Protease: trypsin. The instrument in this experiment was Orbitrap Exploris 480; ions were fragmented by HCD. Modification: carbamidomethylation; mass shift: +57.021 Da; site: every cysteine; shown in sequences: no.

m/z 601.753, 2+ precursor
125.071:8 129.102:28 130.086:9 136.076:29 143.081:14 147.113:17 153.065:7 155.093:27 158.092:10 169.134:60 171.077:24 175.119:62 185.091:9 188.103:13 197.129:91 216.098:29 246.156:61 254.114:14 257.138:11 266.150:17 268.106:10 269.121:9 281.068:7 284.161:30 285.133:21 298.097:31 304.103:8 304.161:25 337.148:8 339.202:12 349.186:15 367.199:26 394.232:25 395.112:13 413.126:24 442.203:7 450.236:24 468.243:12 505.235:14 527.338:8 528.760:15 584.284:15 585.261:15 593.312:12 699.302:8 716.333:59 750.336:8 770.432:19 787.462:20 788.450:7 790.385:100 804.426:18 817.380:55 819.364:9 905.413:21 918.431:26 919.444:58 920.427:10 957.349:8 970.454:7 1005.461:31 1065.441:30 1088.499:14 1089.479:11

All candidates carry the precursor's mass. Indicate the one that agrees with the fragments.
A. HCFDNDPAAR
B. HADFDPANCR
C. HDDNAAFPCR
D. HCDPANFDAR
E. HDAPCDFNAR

Which one? D, HCDPANFDAR.

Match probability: 99%
Peaks accounted for:
175.119  y1
246.156  y2
790.385  y7
905.413  y8
1065.441  y9
298.097  b2
413.126  b3
957.349  b8
158.092  y1-NH3
395.112  b3-H2O